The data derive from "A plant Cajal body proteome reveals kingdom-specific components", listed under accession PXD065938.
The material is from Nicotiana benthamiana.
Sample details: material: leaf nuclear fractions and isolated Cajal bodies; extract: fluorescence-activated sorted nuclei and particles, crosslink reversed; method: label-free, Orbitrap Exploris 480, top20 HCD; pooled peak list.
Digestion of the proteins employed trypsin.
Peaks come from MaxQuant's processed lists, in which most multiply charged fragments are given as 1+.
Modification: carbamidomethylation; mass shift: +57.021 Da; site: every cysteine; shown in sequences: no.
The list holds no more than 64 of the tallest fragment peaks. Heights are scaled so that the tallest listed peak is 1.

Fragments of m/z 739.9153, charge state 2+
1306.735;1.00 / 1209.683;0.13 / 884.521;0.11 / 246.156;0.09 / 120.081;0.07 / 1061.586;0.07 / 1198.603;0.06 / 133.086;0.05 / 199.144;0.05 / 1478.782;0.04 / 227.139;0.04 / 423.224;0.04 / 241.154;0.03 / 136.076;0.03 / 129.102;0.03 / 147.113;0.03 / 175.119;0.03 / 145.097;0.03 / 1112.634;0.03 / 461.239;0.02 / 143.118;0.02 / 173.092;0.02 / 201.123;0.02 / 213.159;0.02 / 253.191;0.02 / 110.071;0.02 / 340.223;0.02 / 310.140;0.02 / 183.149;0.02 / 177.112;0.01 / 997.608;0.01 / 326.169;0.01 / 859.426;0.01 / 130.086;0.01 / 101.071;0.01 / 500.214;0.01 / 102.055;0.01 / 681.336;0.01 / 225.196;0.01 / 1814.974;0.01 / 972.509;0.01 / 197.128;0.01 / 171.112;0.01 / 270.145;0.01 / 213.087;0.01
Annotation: 175.119 (y1) | 246.156 (y2) | 884.521 (y8) | 997.608 (y9) | 1112.634 (y10) | 1209.683 (y11) | 1306.735 (y12) | 173.092 (b2) | 270.145 (b3) | 145.097 (a2) | 201.123 (int SL) | 213.087 (int PD) | 310.140 (int PPD) | 326.169 (int PDL) | 423.224 (int PPDL)
Proposed peptides: {"TAPPDLPSLLLDAR": "99%"}
Formula: C66H111N17O21; Theoretical neutral mass: 1477.8140 Da; Bond coverage: 7 of 13; Precursor neutral mass: 1477.816 Da; Residues the ladder does not order: T1-A2, P7-D12